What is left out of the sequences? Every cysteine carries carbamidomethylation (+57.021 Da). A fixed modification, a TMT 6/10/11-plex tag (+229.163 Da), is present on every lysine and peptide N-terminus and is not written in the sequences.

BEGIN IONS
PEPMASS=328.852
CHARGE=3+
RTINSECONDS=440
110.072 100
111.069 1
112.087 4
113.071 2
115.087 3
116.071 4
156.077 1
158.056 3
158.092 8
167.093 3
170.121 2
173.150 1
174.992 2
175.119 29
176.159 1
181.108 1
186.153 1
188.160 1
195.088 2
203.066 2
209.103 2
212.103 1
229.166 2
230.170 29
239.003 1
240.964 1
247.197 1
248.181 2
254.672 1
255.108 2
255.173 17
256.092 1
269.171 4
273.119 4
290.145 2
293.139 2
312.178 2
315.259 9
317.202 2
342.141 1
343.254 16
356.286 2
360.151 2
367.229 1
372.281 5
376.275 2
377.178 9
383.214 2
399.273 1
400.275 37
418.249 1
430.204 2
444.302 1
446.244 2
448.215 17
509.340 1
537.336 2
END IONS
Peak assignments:
m/z 175.119: y1 +R
m/z 290.145: y2 +D
m/z 377.178: y3 +S
m/z 448.215: y4 +A
m/z 293.139: y5(2+) +H
m/z 343.254: b1 +L
m/z 400.275: b2 +G
m/z 537.336: b3 +H
m/z 269.171: b3(2+)
m/z 158.092: y1-17
m/z 273.119: y2-17
m/z 360.151: y3-17
m/z 430.204: y4-18
m/z 315.259: a1
m/z 372.281: a2
m/z 509.340: a3
m/z 167.093: int GH-28
m/z 181.108: int HA-28
m/z 195.088: int GH
m/z 203.066: int SD
m/z 209.103: int HA
m/z 110.072: immonium H
m/z 112.087: immonium R-17
m/z 230.170: cleaved tag
Best hit: LGHASDR
Match confidence: confident, 98%
Could also be: none found
Theoretical neutral mass: 983.5351 Da; Explained intensity: 81%; Bond coverage: 6 of 6; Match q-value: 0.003; Organism: Homo sapiens; Observed mass: 983.534 Da

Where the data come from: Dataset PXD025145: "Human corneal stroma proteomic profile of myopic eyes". Material from Homo sapiens was analysed. Sample details: run type: fraction series; material: corneal stroma tissue (surgical lenticule); clinical group: myopia; tmt channels: low myopia (3 pools) and high myopia (3 pools); fraction: fraction 11. The protease here was trypsin. Spectra from Q Exactive, fragmentation method HCD.